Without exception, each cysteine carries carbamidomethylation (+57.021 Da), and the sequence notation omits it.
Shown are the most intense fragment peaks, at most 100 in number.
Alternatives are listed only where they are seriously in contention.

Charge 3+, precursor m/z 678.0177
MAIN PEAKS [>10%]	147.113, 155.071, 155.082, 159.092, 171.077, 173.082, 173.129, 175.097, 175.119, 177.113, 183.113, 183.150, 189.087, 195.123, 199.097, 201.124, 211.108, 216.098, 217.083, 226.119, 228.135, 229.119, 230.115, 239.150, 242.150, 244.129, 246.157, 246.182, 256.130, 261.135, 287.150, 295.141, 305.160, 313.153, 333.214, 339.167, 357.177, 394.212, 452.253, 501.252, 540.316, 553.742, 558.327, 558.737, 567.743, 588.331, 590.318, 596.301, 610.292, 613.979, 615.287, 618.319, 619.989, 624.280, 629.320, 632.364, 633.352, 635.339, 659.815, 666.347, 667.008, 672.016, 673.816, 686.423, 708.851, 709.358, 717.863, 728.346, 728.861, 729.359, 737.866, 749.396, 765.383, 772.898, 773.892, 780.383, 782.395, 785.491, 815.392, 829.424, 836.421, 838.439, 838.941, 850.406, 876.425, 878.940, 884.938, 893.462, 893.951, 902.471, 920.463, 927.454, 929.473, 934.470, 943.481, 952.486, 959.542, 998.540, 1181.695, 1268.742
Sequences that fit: unidentified

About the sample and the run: enzyme=trypsin. The fragmentation method was HCD, and the measurements were made on Q Exactive HF.